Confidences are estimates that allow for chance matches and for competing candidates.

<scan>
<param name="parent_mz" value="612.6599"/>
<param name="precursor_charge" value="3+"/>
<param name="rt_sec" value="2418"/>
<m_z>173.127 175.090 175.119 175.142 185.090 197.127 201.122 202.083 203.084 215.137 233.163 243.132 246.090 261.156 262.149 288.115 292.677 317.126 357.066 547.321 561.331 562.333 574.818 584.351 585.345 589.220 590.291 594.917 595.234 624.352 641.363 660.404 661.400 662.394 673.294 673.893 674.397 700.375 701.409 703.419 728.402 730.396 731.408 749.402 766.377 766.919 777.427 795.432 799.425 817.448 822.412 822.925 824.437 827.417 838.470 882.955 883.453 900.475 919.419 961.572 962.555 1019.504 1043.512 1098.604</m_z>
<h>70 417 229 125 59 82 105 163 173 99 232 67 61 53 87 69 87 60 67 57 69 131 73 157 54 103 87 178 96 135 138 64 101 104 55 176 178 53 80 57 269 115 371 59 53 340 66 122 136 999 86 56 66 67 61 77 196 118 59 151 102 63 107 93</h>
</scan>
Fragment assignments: none made
Top hit: none found
Precursor neutral mass: 1834.958 Da

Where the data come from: Species sampled: Mustela nigripes. Sample details: material: semen (pooled by diet group); method: C18 nanoLC 60 min, Orbitrap Exploris 480, data-dependent acquisition. Proteins were proteolysed with trypsin.